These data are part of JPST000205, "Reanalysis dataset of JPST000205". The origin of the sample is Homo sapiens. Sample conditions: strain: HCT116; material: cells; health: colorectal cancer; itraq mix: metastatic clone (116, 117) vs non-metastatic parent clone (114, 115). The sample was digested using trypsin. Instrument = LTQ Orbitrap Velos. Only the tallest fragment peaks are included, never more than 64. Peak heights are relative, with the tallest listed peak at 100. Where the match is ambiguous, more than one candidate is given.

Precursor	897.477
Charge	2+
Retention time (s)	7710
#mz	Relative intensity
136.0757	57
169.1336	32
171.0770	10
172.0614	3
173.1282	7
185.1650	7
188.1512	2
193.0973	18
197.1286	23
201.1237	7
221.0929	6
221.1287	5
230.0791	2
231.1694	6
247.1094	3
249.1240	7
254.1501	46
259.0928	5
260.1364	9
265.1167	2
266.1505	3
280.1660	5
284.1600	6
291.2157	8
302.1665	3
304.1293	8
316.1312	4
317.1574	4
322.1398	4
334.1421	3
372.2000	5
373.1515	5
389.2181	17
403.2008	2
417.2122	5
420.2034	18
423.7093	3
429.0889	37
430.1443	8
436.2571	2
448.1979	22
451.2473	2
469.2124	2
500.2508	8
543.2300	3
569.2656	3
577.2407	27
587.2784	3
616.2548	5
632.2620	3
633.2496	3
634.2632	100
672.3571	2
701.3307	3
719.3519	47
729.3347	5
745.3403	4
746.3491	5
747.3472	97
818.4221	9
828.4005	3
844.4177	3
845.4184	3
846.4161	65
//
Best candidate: (+144.10)-DGMEGLVPVGYTSLVL
Estimated confidence: 0.99
Alternatives: -
Modifications: an iTRAQ 4-plex tag on the N-terminus
Molecular formula: C78[13C]3H132N17[15N]O25S
Monoisotopic mass: 1792.9403 Da
Source protein: AP-4 complex accessory subunit RUSC1 (RUSC1, Q9BVN2)
Neutral mass: 1792.939 Da
Annotated peaks:
* 231.1694 = y(2)
* 260.1364 = b(1)
* 317.1574 = b(2)
* 448.1979 = b(3)
* 577.2407 = b(4)
* 634.2632 = b(5)
* 747.3472 = b(6)
* 846.4161 = b(7)
* 616.2548 = b(5)-H2O
* 729.3347 = b(6)-H2O
* 828.4005 = b(7)-H2O
* 420.2034 = a(3)
* 719.3519 = a(6)
* 818.4221 = a(7)
* 169.1336 = VP-CO internal
* 173.1282 = SL-CO internal
* 193.0973 = GY-CO internal
* 197.1286 = VP internal
* 201.1237 = SL internal
* 221.0929 = GY internal
* 247.1094 = YT-H2O internal
* 254.1501 = PVG internal
* 265.1167 = YT internal
* 304.1293 = GYT-H2O internal
* 322.1398 = GYT internal
* 417.2122 = PVGY internal
* 136.0757 = imm(Y)